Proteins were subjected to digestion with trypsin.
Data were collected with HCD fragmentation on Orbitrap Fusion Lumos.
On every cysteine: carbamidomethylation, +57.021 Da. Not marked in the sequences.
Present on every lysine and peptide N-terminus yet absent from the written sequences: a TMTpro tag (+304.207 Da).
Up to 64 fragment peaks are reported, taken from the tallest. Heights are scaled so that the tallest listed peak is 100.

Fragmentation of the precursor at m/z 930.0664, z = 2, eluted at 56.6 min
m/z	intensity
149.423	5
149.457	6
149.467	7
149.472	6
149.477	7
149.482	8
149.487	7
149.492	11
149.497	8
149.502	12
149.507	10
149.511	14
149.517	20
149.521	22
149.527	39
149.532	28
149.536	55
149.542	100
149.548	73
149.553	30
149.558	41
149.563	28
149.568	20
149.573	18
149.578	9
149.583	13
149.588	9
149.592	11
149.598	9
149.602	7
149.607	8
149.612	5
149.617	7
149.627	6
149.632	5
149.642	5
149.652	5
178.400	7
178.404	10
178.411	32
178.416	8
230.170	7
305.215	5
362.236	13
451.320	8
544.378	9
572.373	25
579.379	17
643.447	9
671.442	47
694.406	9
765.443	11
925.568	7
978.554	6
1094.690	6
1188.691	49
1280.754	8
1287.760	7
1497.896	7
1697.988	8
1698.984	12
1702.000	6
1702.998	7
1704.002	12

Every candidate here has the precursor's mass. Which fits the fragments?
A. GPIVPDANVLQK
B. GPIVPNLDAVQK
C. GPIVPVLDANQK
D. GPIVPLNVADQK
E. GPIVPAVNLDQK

The answer is GPIVPLNVADQK, option D. For the b and y ions, the match counts are 9 for A, 9 for B, 9 for C, 13 for D and 10 for E.

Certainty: confident, 99%
What each peak is: y8+ 1188.691 | b4+ 671.442 | b3+ 572.373 | y2+ 579.379 | b1+ 362.236 | y4+ 765.443 | a3+ 544.378 | a4+ 643.447 | y3+ 694.406 | b10+ 1280.754 | y1+ 451.320 | y11+ 1497.896 | y9+ 1287.760 | b8+ 1094.690 | y6+ 978.554 | whole tag 305.215